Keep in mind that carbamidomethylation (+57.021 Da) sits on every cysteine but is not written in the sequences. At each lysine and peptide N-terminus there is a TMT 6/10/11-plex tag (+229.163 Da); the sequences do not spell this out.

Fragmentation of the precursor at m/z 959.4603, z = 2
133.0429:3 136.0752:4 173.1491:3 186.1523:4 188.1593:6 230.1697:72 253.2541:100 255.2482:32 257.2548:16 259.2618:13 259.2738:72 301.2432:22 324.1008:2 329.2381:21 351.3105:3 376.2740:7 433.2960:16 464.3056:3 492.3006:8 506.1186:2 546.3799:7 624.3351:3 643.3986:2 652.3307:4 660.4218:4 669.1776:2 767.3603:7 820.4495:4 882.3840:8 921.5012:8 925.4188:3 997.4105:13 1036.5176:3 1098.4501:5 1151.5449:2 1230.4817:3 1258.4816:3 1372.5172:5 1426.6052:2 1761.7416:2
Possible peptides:
  VYCDDDTCNLGK	0.99
Elemental formula: C74[13C]8H130N18[15N]2O28S2
Explained intensity: 48%
Observed mass: 1916.906 Da
Annotated peaks:
  230.17 whole tag
  301.24 a1
  329.24 b1
  433.30 y2
  997.41 b6
  921.50 y6
  882.38 b5
  492.30 b2
  767.36 b4
  376.27 y1
  546.38 y3
  1098.45 b7
  1372.52 b9
  136.08 Imm-Y
  820.45 y5
  652.33 b3
  660.42 y4
  1036.52 y7
  133.04 Imm-C(cam)
  1258.48 b8
  464.31 a2
  624.34 a3
  643.40 y4-NH3
  1426.61 y10
  1151.54 y8
  506.12 internal CDDD

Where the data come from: The sample was taken from Mytilus galloprovincialis. Experimental condition: run type: fraction series; material: hemocytes; tmt mix: 5 control and 5 Vibrio splendidus infected pools; fraction: high pH fraction 3. Protein cleavage by trypsin. For these measurements the instrument was LTQ Orbitrap Elite.